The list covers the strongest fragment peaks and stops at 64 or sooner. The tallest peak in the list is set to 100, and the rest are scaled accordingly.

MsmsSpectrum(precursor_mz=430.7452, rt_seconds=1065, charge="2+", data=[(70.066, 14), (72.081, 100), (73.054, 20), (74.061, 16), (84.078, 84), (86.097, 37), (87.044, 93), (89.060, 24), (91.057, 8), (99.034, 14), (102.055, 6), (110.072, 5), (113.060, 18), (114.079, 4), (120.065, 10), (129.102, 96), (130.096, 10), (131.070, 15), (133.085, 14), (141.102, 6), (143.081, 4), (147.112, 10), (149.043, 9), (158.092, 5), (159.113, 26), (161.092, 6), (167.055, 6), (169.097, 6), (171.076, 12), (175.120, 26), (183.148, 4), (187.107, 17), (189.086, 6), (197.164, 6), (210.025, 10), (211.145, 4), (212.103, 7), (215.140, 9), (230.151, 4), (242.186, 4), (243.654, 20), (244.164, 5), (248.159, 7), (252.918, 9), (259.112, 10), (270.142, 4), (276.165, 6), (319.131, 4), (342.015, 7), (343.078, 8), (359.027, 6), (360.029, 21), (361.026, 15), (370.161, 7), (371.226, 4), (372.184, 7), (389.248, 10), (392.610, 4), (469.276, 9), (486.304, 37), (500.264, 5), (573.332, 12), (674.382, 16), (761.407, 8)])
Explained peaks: 175.12 = y1, 276.17 = y2, 389.25 = y3, 486.30 = y4, 243.65 = y4++, 573.33 = y5, 674.38 = y6, 761.41 = y7, 187.11 = b2, 158.09 = y1-NH3, 469.28 = y4-NH3, 169.10 = b2-H2O, 270.14 = b3-H2O, 159.11 = a2, 70.07 = imm. P, 72.08 = imm. V, 74.06 = imm. T, 86.10 = imm. L/I
Putative IDs:
* VSTSPLTR: 0.99
Molecular formula: C36H65N11O13
Precursor error: -0.6 ppm
Matched intensity: 36%
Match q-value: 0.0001
From protein: Thioredoxin-related transmembrane protein 2 (Tmx2, Q9D710)
Neutral mass: 859.476 Da

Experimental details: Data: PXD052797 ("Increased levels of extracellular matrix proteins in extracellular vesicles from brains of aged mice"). Material from Mus musculus was analysed. Conditions of this sample: strain: C57BL/6J; material: brain extracellular vesicles. Proteins were cut into peptides with trypsin. Acquisition instrument: Q Exactive HF.